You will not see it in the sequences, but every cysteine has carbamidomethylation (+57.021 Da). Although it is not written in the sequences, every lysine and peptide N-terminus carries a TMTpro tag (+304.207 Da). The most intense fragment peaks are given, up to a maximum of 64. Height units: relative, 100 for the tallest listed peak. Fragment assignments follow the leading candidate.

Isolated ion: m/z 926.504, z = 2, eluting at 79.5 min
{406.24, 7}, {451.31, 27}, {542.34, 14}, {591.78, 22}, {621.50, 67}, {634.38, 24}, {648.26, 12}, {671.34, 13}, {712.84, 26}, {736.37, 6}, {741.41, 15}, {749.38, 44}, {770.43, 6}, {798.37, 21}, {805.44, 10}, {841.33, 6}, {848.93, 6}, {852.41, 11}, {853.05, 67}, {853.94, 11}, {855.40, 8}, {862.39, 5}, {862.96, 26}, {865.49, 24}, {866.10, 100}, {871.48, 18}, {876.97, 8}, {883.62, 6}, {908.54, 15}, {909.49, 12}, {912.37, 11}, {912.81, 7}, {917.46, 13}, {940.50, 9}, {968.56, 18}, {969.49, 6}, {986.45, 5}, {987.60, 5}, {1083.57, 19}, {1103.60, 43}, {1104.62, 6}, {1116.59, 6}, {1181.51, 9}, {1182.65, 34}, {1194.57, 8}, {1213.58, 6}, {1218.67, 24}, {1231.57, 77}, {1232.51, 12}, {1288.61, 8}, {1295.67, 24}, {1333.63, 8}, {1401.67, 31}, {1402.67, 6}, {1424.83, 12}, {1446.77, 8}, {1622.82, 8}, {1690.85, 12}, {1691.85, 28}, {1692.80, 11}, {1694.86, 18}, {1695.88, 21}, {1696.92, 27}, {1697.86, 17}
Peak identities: 406.24: b1 | 451.31: y1 | 621.50: y3 | 634.38: b3 | 736.37: y4 | 749.38: b4 | 865.49: y5-H2O | 883.62: y5 | 912.37: b5 | 917.46: p-H2O(2+) | 940.50: y6 | 969.49: b6 | 1103.60: y7 | 1104.62: y7+i | 1116.59: b7 | 1213.58: b8-H2O | 1218.67: y8 | 1231.57: b8 | 1232.51: b8+i | 1288.61: b9 | 1333.63: y9 | 1401.67: b10 | 1402.67: b10+i | 1446.77: y10
Likeliest peptide: TLDDYGFDGIK, 99%
Matched intensity: 40%
Backbone bonds with an ion: 10 of 10
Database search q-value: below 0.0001
Protein: Amidohydrolase-related domain-containing protein (KY5_0294c, A0A291Q146)
Location: 128-138
Species: Streptomyces formicae
Measured neutral mass: 1850.993 Da
Stretches of unproven order: none

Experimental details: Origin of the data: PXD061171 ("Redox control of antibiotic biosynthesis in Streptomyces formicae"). Sample source (organism): Streptomyces formicae. Protease: trypsin. Instrument: Orbitrap Eclipse, CID. Fragment m/z values are accurate only to about 0.5.